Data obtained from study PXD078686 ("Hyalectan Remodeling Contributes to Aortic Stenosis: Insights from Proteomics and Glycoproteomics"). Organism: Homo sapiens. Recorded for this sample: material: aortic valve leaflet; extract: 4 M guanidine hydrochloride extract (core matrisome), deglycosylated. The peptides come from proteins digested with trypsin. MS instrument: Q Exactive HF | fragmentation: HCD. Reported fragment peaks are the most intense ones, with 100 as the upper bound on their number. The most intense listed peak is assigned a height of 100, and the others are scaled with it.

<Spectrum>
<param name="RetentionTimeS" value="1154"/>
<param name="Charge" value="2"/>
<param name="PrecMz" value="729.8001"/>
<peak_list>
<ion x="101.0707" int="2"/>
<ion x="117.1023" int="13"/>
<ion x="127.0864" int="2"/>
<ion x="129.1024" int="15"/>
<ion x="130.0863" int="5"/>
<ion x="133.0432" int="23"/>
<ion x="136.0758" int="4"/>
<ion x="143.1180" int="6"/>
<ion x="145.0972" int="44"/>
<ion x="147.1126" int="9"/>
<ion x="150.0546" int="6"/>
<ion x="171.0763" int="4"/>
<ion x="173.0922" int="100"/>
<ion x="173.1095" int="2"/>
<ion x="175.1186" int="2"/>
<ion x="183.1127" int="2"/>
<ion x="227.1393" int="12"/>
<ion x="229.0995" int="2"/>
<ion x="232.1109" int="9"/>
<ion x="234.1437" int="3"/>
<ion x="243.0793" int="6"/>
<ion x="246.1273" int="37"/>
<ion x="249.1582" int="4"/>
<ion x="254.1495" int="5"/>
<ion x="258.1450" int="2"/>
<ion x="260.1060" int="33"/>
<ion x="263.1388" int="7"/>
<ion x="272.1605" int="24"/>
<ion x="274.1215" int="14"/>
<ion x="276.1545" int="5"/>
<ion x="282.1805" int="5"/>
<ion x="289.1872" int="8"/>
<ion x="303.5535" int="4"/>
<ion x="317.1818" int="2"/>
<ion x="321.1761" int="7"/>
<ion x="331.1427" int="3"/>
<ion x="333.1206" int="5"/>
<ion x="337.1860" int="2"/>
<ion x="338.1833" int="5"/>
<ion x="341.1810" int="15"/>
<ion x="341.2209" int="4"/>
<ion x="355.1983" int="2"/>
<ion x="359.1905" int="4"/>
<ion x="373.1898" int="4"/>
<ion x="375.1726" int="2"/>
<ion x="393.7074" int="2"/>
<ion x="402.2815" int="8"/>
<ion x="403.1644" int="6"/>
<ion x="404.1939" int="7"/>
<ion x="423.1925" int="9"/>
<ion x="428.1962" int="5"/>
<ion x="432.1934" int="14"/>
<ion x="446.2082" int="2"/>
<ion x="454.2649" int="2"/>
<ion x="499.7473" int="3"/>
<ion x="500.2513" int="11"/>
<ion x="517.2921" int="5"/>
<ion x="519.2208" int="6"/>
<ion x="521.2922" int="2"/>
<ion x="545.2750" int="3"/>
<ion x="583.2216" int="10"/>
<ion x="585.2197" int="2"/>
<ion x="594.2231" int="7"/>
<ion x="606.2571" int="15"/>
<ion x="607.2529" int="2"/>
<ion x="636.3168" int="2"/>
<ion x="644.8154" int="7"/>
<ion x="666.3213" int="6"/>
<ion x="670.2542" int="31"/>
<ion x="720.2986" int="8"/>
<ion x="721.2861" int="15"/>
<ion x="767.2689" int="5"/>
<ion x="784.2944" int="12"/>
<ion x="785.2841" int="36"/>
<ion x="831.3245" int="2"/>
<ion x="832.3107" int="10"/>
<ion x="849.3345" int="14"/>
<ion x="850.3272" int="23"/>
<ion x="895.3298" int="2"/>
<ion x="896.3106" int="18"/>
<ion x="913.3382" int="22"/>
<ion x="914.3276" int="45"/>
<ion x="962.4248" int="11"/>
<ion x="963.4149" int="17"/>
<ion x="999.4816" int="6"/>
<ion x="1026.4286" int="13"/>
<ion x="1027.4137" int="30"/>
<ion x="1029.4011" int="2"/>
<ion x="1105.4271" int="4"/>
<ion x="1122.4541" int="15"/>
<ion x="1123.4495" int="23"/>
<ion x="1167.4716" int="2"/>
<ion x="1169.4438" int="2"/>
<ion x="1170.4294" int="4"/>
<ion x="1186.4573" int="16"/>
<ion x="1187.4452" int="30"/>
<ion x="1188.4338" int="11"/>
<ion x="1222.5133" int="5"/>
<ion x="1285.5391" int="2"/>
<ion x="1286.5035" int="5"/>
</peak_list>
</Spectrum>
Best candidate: TAVC(+57.02)IEN(+0.98)SC(+57.02)M(+15.99)EK (0.98)
Calculated mass: 1457.5837 Da; Precursor error: +1.4 ppm; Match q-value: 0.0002; From protein: Periostin (POSTN, Q15063); Protein positions: 464-475; Taxon: Homo sapiens; Precursor neutral mass: 1457.586 Da
Interpreted peaks: 173.0922 [b2]; 914.3276 [y7]; 145.0972 [a2]; 246.1273 [int(C(+57.02)I-CO)]; 785.2841 [y6]; 260.1060 [int(VC(+57.02))]; 670.2542 [y5]; 1187.4452 [y9]; 1027.4137 [y8]; 272.1605 [b3]; 133.0432 [Imm-C(cam)]; 850.3272 [y7-CH4SO]; 896.3106 [y7-H2O]; 963.4149 [y8-CH4SO]; 721.2861 [p-NH3(2+)]; 606.2571 [y5-CH4SO]; 129.1024 [y1-H2O]; 274.1215 [int(C(+57.02)I)]; 432.1934 [b4]; 583.2216 [y4]; 147.1126 [y1]; 232.1109 [int(VC(+57.02)-CO)]; 423.1925 [y3]; 404.1939 [a4]; 594.2231 [y9(2+)]; 519.2208 [y4-CH4SO]; 403.1644 [int(C(+57.02)IE)]; 130.0863 [y1-NH3]; 254.1495 [b3-H2O]; 1286.5035 [y10]; 767.2689 [y6-H2O]; 1222.5133 [y10-CH4SO]; 276.1545 [y2]; 373.1898 [int(VC(+57.02)I)]; 359.1905 [y3-CH4SO]; 1170.4294 [y9-NH3]; 331.1427 [int(AVC(+57.02))]; 545.2750 [b5]; 1169.4438 [y9-H2O]; 585.2197 [y9-H2O(2+)]; 258.1450 [y2-H2O]